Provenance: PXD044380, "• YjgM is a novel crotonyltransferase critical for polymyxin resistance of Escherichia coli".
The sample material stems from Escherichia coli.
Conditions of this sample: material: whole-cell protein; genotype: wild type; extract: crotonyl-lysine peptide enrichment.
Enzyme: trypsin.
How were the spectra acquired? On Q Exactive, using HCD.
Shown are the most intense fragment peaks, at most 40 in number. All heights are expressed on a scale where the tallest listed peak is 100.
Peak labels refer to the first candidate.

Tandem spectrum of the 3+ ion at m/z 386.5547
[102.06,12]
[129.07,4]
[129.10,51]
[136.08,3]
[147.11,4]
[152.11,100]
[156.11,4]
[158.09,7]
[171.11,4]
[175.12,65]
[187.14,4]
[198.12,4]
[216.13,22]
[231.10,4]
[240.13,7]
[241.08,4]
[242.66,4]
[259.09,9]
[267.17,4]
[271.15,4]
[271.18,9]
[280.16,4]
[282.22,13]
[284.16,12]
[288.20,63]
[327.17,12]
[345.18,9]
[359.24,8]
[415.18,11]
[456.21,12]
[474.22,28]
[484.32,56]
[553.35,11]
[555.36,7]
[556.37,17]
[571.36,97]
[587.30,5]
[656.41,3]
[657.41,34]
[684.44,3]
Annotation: 571.36: y4; 175.12: y1; 288.20: y2; 484.32: y3; 474.22: b4; 216.13: b2; 102.06: E immonium; 327.17: b3-H2O; 456.21: b4-H2O; 284.16: internal SK[+68.0262]; 553.35: y4-H2O; 271.18: y2-NH3; 345.18: b3; 259.09: internal EE; 158.09: y1-NH3; 587.30: b5; 198.12: b2-H2O; 231.10: internal EE-CO; 241.08: internal EE-H2O; 242.66: y3++; 684.44: y5
Best hit: SKEELSK[+68.0262]IR
Assignment confidence: very strong, 99%
Alternative assignments: none
Elemental formula: C50H88N14O17
Monoisotopic mass: 1156.6452 Da
Cleavages seen: 7 of 8
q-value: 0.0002
Source protein: Uncharacterized protein YqjD (yqjD, P64583)
Location: 32-40
Measured neutral mass: 1156.642 Da